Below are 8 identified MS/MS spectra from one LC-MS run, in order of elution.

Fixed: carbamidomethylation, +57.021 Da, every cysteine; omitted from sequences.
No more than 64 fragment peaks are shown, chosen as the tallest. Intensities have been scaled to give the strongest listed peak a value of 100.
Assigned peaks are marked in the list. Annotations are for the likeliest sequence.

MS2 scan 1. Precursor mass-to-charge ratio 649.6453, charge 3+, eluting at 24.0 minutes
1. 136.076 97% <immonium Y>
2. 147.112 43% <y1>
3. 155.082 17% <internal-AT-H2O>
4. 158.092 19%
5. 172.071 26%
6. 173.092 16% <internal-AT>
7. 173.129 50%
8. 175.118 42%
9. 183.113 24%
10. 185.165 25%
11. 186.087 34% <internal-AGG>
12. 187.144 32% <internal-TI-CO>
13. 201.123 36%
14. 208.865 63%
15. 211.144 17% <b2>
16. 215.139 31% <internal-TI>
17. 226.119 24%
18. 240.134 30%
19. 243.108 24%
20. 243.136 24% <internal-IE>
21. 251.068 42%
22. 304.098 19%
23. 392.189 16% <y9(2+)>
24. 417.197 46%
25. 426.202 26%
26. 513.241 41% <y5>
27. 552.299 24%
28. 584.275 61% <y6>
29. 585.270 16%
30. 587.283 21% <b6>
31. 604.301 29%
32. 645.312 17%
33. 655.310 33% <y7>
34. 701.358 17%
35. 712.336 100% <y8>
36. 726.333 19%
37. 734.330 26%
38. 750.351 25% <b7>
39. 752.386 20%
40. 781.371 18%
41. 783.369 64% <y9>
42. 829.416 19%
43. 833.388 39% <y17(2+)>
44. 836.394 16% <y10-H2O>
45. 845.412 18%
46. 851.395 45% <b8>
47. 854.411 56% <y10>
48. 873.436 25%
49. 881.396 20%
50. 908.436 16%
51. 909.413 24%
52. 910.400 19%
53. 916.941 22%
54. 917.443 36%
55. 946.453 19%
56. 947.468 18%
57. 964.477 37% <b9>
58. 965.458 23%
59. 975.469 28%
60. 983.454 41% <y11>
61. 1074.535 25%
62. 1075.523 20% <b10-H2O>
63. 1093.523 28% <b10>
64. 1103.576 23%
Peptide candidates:
1. IPATGM[+15.9949]YTIEAAGAAGGHDK (0.99)

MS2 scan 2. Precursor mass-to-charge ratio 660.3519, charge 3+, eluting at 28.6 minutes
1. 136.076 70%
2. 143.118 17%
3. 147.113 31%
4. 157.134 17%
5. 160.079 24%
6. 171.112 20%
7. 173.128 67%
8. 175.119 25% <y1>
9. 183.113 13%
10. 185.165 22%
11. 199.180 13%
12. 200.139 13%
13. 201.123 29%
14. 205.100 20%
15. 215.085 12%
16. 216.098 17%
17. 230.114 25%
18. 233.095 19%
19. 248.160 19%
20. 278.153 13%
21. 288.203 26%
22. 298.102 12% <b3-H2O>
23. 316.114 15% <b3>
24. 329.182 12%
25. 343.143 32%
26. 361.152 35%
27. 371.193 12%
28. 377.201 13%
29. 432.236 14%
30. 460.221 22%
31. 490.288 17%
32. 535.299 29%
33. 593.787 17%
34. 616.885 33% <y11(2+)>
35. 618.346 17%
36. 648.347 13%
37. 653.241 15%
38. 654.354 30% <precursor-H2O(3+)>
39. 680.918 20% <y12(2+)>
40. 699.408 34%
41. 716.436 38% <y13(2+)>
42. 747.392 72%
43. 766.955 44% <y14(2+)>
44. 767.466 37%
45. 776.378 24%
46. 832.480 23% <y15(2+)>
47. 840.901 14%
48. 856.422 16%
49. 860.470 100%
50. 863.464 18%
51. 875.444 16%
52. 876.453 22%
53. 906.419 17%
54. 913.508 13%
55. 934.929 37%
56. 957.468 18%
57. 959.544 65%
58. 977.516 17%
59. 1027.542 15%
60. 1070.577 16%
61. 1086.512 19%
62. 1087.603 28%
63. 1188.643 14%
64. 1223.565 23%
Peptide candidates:
1. EGEMTAQHIVLATGLRPR (0.90)

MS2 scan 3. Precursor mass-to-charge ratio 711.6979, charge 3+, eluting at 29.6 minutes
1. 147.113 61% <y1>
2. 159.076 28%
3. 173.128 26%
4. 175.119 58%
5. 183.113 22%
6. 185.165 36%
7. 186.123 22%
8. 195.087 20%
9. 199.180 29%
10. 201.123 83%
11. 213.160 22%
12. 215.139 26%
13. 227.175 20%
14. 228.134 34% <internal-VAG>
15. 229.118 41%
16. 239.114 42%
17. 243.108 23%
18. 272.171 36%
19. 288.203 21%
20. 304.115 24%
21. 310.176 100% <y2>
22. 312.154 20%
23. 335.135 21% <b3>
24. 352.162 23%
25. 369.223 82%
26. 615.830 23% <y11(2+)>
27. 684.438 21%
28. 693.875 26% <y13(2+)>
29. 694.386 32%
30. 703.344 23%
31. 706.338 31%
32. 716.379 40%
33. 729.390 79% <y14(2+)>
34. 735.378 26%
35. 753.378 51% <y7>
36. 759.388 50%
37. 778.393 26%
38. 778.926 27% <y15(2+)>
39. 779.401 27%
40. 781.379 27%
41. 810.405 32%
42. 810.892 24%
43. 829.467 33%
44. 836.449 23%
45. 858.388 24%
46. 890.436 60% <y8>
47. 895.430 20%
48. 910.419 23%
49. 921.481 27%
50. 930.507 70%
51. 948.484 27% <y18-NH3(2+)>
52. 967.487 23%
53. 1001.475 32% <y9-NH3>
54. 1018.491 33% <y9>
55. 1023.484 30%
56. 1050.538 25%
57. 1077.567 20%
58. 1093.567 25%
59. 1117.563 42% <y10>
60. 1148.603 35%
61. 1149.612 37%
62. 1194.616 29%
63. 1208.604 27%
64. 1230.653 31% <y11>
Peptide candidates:
1. YGNQNVAGVLVQHGASIDYK (0.99)

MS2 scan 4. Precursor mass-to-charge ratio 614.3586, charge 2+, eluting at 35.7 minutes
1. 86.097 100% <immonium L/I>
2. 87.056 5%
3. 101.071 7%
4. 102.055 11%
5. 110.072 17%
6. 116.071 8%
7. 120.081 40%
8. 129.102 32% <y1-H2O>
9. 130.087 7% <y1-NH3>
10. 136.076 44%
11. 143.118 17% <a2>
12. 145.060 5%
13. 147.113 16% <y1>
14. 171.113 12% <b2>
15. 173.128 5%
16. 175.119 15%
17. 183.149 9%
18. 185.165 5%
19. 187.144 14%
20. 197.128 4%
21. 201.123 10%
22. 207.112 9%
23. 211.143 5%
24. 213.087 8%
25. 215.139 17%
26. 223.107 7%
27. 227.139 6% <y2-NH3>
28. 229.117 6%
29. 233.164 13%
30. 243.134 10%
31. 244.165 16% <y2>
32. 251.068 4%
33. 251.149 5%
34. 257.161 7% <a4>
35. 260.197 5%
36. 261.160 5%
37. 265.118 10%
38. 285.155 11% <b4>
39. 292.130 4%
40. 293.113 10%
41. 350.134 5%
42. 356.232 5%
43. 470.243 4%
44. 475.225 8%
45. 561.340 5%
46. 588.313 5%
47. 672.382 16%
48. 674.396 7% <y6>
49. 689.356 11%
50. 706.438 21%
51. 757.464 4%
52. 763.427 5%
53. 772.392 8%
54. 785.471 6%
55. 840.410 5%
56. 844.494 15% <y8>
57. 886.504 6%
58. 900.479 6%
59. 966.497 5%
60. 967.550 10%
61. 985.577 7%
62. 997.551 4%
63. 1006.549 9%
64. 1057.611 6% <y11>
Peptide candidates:
1. VAGGVGISVMLPK (0.99)

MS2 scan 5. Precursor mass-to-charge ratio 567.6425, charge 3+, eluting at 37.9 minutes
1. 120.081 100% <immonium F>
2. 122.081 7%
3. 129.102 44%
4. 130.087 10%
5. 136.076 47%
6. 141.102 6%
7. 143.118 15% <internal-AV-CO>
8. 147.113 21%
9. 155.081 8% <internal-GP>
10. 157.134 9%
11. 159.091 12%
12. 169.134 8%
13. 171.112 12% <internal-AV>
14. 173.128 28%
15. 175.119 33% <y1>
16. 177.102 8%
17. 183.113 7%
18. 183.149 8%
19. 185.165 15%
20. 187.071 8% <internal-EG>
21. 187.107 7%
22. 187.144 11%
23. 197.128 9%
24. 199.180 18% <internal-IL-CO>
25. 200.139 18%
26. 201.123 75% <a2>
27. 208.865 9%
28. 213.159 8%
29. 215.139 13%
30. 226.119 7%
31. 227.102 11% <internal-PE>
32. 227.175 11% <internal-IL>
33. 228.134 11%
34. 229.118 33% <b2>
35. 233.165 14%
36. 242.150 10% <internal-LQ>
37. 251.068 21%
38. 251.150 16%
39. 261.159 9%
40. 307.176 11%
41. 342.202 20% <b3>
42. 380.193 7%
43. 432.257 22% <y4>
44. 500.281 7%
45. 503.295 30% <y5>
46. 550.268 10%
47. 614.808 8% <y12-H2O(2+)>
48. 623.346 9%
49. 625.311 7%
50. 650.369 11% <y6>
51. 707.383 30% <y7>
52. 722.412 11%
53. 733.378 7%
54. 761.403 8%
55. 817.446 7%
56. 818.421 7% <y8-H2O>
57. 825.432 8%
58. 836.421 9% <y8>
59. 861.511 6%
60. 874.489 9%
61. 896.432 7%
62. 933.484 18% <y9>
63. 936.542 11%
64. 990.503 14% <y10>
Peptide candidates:
1. DILLQQGPEGFASAVR (0.90)

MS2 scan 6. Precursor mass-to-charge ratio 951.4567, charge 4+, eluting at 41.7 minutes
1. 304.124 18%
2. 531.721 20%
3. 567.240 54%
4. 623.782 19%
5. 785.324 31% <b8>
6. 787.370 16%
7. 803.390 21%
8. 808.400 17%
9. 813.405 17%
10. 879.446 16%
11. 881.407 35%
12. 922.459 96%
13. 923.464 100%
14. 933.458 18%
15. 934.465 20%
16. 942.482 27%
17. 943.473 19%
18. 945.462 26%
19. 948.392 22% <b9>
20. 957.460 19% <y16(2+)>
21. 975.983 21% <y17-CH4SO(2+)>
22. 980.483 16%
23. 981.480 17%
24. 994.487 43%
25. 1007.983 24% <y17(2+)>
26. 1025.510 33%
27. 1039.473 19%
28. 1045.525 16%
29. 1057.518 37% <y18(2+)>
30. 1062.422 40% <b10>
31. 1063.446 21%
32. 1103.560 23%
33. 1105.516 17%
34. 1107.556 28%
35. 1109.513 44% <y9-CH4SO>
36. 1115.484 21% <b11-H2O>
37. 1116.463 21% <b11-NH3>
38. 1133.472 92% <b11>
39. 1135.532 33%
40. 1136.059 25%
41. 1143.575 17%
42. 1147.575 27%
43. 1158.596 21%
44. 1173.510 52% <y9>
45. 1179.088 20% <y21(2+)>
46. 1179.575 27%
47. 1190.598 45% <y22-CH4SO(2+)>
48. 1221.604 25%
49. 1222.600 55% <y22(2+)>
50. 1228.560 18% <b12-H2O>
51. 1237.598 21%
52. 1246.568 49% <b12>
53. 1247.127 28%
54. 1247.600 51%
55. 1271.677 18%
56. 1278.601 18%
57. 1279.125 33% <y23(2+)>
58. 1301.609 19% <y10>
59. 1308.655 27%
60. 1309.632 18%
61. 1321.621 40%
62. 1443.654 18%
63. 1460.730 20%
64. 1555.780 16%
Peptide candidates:
1. TPGIEDGDYNAIISSGVVTAAYGHIKPPAFYEM[+15.9949]M[+15.9949]R (0.90)

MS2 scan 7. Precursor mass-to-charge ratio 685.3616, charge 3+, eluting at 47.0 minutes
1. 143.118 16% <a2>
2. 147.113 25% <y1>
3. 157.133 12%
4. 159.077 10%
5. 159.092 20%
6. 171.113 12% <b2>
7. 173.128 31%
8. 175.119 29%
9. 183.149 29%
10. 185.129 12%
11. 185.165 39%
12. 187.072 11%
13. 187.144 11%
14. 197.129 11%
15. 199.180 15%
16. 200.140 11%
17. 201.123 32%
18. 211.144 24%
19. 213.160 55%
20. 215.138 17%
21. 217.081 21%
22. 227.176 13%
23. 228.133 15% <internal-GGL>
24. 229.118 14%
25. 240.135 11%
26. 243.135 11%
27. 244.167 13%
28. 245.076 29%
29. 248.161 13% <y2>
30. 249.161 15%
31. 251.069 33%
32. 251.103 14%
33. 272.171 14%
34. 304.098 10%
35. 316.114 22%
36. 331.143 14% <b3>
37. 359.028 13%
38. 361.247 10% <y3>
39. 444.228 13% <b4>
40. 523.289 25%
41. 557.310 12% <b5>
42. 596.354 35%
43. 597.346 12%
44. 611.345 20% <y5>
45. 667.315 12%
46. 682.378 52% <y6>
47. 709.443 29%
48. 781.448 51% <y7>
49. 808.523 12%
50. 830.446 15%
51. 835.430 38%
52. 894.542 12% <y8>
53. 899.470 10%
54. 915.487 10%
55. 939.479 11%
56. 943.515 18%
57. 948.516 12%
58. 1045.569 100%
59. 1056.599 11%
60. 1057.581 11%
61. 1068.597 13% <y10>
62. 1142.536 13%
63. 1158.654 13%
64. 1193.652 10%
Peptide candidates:
1. IGCLLSGGLDSSLVASYLTK (0.90)

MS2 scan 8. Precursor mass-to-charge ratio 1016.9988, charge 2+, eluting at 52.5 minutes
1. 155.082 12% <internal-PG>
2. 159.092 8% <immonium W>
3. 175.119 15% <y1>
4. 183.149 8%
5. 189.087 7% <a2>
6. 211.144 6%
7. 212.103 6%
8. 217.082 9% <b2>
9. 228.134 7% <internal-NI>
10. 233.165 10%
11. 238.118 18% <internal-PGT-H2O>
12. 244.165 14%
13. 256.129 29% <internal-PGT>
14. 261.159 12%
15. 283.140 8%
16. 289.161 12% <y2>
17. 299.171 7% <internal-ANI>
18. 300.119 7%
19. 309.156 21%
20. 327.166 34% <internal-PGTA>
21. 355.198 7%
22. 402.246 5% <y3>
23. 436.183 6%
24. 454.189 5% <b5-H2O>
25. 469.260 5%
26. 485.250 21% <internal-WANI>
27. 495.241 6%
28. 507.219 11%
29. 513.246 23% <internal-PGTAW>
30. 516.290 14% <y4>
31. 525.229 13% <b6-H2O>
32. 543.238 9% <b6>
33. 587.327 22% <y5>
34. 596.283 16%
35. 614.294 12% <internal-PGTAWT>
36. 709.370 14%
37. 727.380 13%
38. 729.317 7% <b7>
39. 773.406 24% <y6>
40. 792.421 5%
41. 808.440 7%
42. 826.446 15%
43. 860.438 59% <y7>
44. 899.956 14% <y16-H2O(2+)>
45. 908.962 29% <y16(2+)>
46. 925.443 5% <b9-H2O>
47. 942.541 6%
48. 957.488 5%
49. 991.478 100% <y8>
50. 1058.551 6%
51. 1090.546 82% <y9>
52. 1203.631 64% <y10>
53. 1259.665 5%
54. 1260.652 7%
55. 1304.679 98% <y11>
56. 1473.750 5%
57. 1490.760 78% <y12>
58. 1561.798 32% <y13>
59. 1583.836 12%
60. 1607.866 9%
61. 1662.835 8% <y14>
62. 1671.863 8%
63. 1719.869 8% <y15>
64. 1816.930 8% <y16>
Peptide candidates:
1. SEPGTAWTLVMSWANINR (0.99)

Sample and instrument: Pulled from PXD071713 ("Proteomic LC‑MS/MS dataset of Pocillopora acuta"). The biological source of the sample is Pocillopora acuta. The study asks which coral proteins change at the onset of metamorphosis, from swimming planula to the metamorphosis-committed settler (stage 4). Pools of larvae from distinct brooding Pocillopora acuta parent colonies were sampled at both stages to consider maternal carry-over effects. Experimental condition: material: whole larvae (pool of 10); time: stage 4 settler. Proteins were proteolysed with trypsin. Fragmentation was carried out by HCD, with Q Exactive HF as the instrument.